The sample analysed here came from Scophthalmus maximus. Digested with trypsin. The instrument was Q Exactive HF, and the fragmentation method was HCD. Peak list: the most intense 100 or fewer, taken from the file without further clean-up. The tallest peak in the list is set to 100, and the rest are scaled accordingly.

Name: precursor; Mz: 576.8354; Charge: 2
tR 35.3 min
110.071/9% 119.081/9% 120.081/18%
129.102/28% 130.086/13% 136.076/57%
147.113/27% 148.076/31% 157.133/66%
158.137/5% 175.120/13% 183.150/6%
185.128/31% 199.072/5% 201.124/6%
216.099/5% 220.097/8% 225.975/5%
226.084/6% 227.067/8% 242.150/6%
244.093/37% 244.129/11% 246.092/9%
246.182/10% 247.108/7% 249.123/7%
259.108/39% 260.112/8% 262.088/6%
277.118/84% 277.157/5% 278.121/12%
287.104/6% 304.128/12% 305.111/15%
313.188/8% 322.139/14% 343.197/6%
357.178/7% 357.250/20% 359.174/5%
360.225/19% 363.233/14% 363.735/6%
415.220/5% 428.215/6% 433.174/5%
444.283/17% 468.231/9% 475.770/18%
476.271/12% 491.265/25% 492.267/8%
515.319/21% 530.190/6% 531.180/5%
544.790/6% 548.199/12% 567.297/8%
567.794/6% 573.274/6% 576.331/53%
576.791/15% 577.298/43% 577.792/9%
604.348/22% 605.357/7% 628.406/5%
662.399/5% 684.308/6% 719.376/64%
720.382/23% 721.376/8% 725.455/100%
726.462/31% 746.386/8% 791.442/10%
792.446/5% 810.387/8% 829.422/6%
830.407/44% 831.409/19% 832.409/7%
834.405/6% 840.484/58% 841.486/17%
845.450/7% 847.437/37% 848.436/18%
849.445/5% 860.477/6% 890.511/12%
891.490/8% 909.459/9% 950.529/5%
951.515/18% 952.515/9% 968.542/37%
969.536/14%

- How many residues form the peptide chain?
  11 residues in total.

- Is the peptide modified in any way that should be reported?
  No reportable modification.

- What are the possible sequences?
  ALQDPIASPLK
Confidence: very strong

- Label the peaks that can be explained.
  - y7, 725.455
- a2, 157.133
- y8, 840.484
- y9, 968.542
- y7 13C, 726.462
- b2, 185.128
- y1-H2O, 129.102
- y1, 147.113
- y5, 515.319
- y3, 357.250
- y9-H2O++, 475.770
- y9-NH3, 951.515
- y4, 444.283
- y8 13C, 841.486
- y7++, 363.233
- y1-NH3, 130.086
- y9-H2O++ 13C, 476.271
- y9-NH3 13C, 952.515
- b3, 313.188
- internal-LQD, 357.178
- y7++ 13C, 363.735
- b4, 428.215
- a2 13C, 158.137
- y9-H2O, 950.529
- y6, 628.406

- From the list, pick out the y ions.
  y1, y3, y4, y5, y6, y7, y8 and y9.